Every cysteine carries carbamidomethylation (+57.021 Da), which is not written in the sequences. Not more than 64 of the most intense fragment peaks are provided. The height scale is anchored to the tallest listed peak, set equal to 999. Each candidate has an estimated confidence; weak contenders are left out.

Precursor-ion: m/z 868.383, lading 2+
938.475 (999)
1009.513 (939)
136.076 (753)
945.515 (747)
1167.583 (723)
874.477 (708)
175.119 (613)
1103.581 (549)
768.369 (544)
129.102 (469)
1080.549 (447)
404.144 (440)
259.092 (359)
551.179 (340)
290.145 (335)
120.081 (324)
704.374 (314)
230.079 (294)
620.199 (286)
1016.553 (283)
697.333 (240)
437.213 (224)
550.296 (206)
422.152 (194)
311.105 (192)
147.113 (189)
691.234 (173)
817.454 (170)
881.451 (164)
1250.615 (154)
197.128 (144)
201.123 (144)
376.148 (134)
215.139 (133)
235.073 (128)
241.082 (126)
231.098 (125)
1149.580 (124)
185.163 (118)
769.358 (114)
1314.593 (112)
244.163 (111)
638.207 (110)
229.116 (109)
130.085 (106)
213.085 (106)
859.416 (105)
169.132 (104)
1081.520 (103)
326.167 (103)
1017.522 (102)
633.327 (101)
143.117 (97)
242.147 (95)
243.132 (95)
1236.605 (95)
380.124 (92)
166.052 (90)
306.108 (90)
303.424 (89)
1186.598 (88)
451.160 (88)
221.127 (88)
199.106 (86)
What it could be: {"EEYM(ox)SAAGLSMLFDR": 0.99}
Molecular formula: C74H114N18O26S2
Explained intensity: 54%
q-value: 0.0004
Measured neutral mass: 1734.751 Da
Fragment ions: {"120.081": "imm(F)", "136.076": "imm(Y)", "175.119": "y1", "201.123": "internal LS", "231.098": "a2", "235.073": "internal M(ox)S", "241.082": "b2-18", "259.092": "b2", "290.145": "y2", "311.105": "internal YM(ox)", "404.144": "b3-18", "422.152": "b3", "437.213": "y3", "550.296": "y4", "551.179": "b4-18", "638.207": "b5-18", "768.369": "y6", "881.451": "y7", "938.475": "y8", "1009.513": "y9", "1080.549": "y10", "1149.580": "y11-18", "1167.583": "y11", "1250.615": "y12-64"}

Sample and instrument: The peptides result from digestion with trypsin. The method of fragmentation was HCD.